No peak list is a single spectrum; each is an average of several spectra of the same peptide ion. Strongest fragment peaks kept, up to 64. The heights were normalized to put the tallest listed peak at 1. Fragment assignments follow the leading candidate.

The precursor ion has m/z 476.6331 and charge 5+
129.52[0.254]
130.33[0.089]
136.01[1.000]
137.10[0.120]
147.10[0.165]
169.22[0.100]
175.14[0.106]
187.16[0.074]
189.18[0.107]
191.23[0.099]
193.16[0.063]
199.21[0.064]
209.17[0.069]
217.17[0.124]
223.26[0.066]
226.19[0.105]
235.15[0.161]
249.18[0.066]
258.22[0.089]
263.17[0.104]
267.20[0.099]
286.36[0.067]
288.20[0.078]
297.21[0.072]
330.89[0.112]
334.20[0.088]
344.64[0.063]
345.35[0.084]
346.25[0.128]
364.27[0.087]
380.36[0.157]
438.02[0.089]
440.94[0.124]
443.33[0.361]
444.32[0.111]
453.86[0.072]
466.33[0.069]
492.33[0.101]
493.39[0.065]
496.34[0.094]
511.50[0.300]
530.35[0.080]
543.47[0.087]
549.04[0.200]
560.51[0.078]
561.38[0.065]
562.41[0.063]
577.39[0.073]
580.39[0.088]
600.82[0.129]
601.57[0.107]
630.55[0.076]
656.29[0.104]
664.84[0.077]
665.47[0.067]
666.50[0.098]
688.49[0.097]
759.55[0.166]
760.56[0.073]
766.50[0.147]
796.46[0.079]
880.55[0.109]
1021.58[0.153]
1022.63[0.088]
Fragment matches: 147.10 = y_1, 346.25 = y_3, 443.33 = y_4, 580.39 = y_5, 766.50 = y_7, 880.55 = y_8, 440.94 = y_8^2+, 549.04 = y_10^2+, 630.55 = y_11^2+, 226.19 = b_2, 492.33 = b_4, 688.49 = b_6, 759.55 = b_7, 380.36 = b_7^2+, 1021.58 = b_9, 511.50 = b_9^2+, 258.22 = y_2-17, 209.17 = b_2-17, 136.01 = immonium Y, 444.32 = y_4 13C, 760.56 = b_7 13C, 1022.63 = b_9 13C
Best hit: KPHEPVAFDVYSENGEHPAQK
How sure: 99%
Elemental formula: C106H155N29O34 | Monoisotopic mass: 2378.1291 Da | Share of listed intensity explained: 50% | Order not fixed by the main ion series: K1-P2, H3-E4, P5-V6, F8-D9, S12-E13, G15-E16, A19-Q20

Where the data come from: The sample under study is from Zea mays. Fragment ions were generated by HCD. Low-resolution MS/MS; allow 0.5 m/z on fragment masses.